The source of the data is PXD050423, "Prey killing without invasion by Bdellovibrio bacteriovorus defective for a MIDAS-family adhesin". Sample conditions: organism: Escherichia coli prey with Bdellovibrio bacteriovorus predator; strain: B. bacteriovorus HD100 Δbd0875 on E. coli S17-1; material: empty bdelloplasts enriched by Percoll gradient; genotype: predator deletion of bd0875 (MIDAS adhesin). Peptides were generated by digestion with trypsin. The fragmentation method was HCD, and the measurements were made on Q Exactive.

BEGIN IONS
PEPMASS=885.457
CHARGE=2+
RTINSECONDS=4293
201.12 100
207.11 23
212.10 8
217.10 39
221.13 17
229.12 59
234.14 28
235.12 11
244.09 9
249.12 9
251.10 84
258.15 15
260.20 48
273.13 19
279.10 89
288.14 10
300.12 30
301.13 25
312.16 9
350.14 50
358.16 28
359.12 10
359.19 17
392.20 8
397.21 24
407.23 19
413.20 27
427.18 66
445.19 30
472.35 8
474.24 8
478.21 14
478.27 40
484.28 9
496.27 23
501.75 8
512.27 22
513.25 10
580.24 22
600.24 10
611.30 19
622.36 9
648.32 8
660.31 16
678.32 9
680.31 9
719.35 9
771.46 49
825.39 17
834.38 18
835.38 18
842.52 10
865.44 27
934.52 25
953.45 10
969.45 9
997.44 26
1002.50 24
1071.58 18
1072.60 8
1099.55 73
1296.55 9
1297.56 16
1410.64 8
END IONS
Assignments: 622.36 = y5; 865.44 = y7; 1002.50 = y8; 501.75 = y8(2+); 1099.55 = y9; 229.12 = b2; 358.16 = b3; 445.19 = b4; 258.15 = y2-NH3; 427.18 = b4-H2O; 201.12 = a2; 478.21 = internal PHNE; 678.32 = internal PHNESL
Assignment: DIESLLPHNESLFQK (almost certain, 99%)
Elemental formula: C79H124N20O26; Theoretical neutral mass: 1768.8996 Da; Explained intensity: 30%; Backbone bonds with an ion: 7 of 14; Measured neutral mass: 1768.899 Da; Order not fixed by the main ion series: D1-I2, N9-E10, S11-K15